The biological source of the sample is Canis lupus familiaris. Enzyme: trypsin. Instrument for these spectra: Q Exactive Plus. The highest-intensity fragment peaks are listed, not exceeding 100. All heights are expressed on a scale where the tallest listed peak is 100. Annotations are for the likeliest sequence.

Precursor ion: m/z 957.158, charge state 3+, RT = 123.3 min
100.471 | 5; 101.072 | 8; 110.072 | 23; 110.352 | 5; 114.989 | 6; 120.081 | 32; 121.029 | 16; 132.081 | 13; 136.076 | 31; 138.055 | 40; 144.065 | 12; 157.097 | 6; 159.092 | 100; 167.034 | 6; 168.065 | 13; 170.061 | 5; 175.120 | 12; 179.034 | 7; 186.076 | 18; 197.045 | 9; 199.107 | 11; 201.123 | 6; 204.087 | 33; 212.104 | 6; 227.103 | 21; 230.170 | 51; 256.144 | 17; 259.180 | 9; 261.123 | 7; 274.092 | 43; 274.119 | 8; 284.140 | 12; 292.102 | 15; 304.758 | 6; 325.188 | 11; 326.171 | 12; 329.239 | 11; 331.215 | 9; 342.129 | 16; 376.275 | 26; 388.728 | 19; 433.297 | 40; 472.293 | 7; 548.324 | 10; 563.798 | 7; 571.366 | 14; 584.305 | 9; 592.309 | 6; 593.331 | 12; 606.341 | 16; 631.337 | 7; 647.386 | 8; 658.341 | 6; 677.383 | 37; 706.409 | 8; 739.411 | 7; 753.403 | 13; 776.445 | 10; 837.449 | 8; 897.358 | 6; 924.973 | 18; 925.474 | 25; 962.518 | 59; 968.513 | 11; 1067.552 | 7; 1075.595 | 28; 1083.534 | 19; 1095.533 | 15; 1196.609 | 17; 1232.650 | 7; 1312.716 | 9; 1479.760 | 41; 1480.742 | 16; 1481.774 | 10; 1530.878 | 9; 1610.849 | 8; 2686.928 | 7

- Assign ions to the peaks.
  175.120 → y1 +R
968.513 → y8
1083.534 → y9 +D
1196.609 → y10 +L
1479.760 → y12 +PW
329.239 → b1 +[TMT6plex]-V
606.341 → b3 +YN
677.383 → b4 +A
776.445 → b5 +V
962.518 → b7 +AD
1075.595 → b8 +L
110.072 → H immonium
136.076 → Y immonium
159.092 → W immonium
230.170 → intact tag

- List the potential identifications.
  1. [TMT6plex]-VYNAVADLWEPWLDEEALHTLR [firm]

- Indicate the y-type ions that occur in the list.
  y1, y8, y9, y10 and y12.

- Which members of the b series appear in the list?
  b1, b3, b4, b5, b7 and b8.

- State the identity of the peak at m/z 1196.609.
  Identity of m/z 1196.609: y10 - the last 10 residues (LDEEALHTLR), charge 1+.